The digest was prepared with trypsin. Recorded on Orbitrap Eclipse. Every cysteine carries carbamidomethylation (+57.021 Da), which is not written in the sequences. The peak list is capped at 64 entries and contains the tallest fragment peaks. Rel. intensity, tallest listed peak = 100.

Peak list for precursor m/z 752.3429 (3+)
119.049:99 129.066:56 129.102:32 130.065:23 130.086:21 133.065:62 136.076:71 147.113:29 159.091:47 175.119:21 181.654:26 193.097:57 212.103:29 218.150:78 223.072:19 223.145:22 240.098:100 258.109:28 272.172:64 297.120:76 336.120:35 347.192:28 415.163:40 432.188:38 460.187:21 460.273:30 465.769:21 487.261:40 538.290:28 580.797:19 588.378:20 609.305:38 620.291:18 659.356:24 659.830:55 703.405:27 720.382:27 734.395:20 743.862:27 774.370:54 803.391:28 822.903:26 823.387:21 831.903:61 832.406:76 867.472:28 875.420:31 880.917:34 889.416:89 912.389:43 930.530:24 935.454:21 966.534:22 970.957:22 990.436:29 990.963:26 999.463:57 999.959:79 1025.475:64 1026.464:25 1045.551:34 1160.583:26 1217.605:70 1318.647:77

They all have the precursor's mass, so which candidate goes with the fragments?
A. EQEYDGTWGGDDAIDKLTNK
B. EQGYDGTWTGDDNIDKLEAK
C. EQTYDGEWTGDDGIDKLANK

Selected: B, EQGYDGTWTGDDNIDKLEAK.

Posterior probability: 99%
Peaks accounted for:
b2-H2O	240.098
y16^2	889.416
y18^2 13C	999.959
y2	218.150
y12	1318.647
b3-H2O	297.120
y15^2 13C	832.406
immonium Y	136.076
y11	1217.605
y15^2	831.903
y18^2	999.463
y12^2	659.830
immonium W	159.091
y11^2	609.305
GYD internal	336.120
y9	1045.551
y1-H2O	129.102
y4	460.273
y1	147.113
y3	347.192
b2	258.109
y14^2	803.391
y6	703.405
y13-H2O^2	743.862
y15-H2O^2	822.903
y10	1160.583
y8	930.530
y17^2	970.957
y1-NH3	130.086
y15-NH3^2	823.387
y8^2	465.769
b4-H2O	460.187
y5	588.378
y10^2	580.797